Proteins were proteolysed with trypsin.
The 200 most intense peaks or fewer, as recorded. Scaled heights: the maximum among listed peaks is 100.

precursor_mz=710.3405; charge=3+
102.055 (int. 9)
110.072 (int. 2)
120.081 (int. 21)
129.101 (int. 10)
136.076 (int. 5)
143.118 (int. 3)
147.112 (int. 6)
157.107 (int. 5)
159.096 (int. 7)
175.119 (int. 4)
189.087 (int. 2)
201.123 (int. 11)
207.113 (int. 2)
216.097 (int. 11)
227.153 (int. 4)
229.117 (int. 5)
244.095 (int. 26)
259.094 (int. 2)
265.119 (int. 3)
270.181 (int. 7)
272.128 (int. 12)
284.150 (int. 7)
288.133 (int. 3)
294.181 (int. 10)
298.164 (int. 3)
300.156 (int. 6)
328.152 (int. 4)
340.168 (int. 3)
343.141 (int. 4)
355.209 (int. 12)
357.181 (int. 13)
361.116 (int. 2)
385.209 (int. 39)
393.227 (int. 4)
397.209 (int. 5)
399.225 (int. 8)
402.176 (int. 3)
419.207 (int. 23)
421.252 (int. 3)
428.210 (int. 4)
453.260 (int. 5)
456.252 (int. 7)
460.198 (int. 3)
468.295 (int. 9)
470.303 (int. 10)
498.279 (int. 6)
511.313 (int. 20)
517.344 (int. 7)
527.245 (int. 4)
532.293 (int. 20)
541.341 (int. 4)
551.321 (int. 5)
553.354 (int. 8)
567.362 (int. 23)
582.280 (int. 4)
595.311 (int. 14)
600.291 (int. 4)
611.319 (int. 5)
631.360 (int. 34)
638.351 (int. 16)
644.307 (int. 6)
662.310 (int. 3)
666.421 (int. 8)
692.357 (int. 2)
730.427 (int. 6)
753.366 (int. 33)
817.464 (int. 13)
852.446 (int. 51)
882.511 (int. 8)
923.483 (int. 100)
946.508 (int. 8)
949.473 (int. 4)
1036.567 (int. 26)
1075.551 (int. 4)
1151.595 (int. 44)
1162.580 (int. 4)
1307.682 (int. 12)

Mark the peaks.
175.119 y1+ +R
419.207 y3+ +PM[Oxidation]
532.293 y4+ +L
631.360 y5+ +V
730.427 y6+ +V
817.464 y7+ +S
946.508 y8+ +E
1075.551 y9+ +E
1162.580 y10+ +S
244.095 b2+ +NE
357.181 b3+ +I
428.210 b4+ +A
662.310 b6+ +SF
157.107 y1-H2O+
355.209 y3-CH4SO+
402.176 y3-NH3+
468.295 y4-CH4SO+
567.362 y5-CH4SO+
882.511 y8-CH4SO+
644.307 b6-H2O+
216.097 a2+
102.055 immonium E
120.081 immonium F

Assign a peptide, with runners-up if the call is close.
NEIASFFGTSEESVVLPM[Oxidation]R
Probability: 90%
Looks chimeric with: LGVDIAVDSTGVFK, 2+, precursor 710.89. Ions: y1+ 147.112, b3+ 270.181, y2+ 294.181, b4+ 385.209, y5+ 551.321, y6+ 638.351, y8+ 852.446, y9+ 923.483, y10+ 1036.567, y11+ 1151.595, y13+ 1307.682